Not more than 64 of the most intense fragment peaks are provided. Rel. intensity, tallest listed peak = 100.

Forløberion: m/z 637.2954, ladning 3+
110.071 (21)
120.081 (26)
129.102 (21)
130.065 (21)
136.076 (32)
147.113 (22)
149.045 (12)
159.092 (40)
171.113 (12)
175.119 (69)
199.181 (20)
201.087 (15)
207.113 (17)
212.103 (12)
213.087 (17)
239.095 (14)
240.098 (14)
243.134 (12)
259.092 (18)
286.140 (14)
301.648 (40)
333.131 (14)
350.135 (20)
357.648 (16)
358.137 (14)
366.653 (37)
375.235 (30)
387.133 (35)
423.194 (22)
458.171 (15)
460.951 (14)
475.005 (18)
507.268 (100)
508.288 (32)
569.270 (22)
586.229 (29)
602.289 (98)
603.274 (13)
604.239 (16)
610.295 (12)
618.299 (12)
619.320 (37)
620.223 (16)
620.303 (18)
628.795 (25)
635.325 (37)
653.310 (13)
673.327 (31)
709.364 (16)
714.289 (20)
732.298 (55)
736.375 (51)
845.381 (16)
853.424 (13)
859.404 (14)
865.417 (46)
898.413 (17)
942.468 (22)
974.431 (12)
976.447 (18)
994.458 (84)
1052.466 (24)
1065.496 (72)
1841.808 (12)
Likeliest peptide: EQM[Oxidation]AQQLAEETQGFQR (99%)
Theoretical neutral mass: 1908.8636 Da
Error: +0.4 ppm
Backbone bonds with an ion: 9 of 15
Species: Homo sapiens
Measured neutral mass: 1908.864 Da
Order taken from the database: E1-Q5, G13-Q15
Marked peaks: 175.119 y1 | 507.268 y4 | 635.325 y5 | 736.375 y6 | 865.417 y7 | 994.458 y8 | 1065.496 y9 | 604.239 b5 | 732.298 b6 | 845.381 b7 | 618.299 y5-NH3 | 976.447 y8-H2O | 240.098 b2-H2O | 387.133 b3-H2O | 458.171 b4-H2O | 586.229 b5-H2O | 714.289 b6-H2O | 898.413 b8-H2O | 201.087 AE internal | 259.092 EE internal | 120.081 imm. F

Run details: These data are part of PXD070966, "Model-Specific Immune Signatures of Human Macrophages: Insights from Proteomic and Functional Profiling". Origin (species): Homo sapiens. The study compares the proteomes of primary human blood monocyte-derived macrophages with the macrophage-like cell line models THP-1 and BLaER1. Cells were left untreated or stimulated with IFN-gamma or IL-4 for 6, 24 or 48 hours and analysed by label-free proteomics alongside metabolic assays. These runs are primary macrophages from one donor, IFN-gamma-stimulated or untreated at 48 hours. Cells lysed in RIPA buffer with protease and phosphatase inhibitors; 25 µg protein digested with the iST kit (trypsin, 2 h) on a PreON robot; label-free LC-MS/MS on an Orbitrap Exploris 480. Conditions of this sample: material: PBMC-derived macrophages; treatment: untreated; time: 48 h; medium: RPMI-1640 with 5% human serum and M-CSF. Proteolytic enzyme: trypsin. Instrument: Orbitrap Exploris 480 (fragmentation by HCD).